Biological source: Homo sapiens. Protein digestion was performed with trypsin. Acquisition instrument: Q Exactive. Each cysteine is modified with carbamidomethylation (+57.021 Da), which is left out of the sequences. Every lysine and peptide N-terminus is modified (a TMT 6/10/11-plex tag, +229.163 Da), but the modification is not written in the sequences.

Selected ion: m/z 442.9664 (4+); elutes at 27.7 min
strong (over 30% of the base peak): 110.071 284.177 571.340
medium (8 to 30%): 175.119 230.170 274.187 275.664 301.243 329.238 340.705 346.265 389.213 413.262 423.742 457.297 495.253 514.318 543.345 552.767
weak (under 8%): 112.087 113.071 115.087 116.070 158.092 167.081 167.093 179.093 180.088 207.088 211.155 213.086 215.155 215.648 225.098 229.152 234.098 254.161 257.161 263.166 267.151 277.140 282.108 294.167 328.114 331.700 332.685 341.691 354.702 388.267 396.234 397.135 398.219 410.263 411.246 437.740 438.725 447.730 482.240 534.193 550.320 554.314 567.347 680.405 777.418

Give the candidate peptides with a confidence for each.
- VQGGHS(ph)PDDHRVR, probability 99%

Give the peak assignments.
175.119  y1
274.187  y2
215.648  y3(2+)
567.347  y4
284.177  y4(2+)
341.691  y5(2+)
447.730  y7(2+)
329.238  b1
457.297  b2
514.318  b3
571.340  b4
354.702  b5(2+)
158.092  y1-17
257.161  y2-17
413.262  y3-17
550.320  y4-17
275.664  y4-17(2+)
332.685  y5-18(2+)
438.725  y7-18(2+)
482.240  y8-98(2+)
554.314  b4-17
777.418  b6-98
389.213  b6-98(2+)
437.740  b7-98(2+)
495.253  b8-98(2+)
552.767  b9-98(2+)
301.243  a1
543.345  a4
213.086  int(PD)
294.167  int(HR)
328.114  int(PDD)
110.071  H immonium
112.087  R-17 immonium
230.170  intact tag